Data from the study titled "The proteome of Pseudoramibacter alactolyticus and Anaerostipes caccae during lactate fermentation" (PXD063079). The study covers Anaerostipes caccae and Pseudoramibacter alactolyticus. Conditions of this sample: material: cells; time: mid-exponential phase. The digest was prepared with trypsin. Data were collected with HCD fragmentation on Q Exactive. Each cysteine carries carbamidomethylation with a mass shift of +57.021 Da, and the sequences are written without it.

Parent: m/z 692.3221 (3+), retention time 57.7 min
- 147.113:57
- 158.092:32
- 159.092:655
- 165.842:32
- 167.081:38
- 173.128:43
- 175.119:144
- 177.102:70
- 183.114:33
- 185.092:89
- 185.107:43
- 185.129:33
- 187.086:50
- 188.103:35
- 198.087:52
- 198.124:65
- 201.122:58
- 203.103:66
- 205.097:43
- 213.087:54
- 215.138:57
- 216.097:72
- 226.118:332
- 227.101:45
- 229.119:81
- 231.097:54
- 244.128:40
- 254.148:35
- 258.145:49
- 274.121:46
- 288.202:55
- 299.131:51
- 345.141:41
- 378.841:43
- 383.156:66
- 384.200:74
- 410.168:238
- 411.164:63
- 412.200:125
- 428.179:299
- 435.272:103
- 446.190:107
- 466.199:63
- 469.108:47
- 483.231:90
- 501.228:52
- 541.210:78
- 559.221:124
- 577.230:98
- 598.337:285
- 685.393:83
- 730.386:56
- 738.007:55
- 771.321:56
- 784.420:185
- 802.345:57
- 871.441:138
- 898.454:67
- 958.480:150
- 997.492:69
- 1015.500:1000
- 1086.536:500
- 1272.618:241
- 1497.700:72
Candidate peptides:
1. ETNTMPQWAGSSWYFLR as its M+1 isotope | probable
Calculated monoisotopic mass: 2072.9414 Da
Explained intensity: 72%
Residues the ladder does not order: E1-T2, P6-Q7
Matched peaks:
m/z 158.092: y(1)-NH3
m/z 159.092: immonium W
m/z 175.119: y(1)
m/z 188.103: internal TN-CO
m/z 198.087: internal TN-H2O
m/z 198.124: internal PQ-CO
m/z 203.103: a(2)
m/z 213.087: b(2)-H2O
m/z 216.097: internal TN
m/z 226.118: internal PQ
m/z 231.097: b(2)
m/z 274.121: internal SW
m/z 288.202: y(2)
m/z 345.141: b(3)
m/z 384.200: y(5)-NH3++
m/z 412.200: internal PQW
m/z 428.179: b(4)-H2O
m/z 435.272: y(3)
m/z 446.190: b(4)
m/z 559.221: b(5)-H2O
m/z 577.230: b(5)
m/z 598.337: y(4)
m/z 784.420: y(5)
m/z 802.345: b(7)
m/z 871.441: y(6)
m/z 958.480: y(7)
m/z 997.492: y(8)-H2O
m/z 1015.500: y(8)
m/z 1086.536: y(9)
m/z 1272.618: y(10)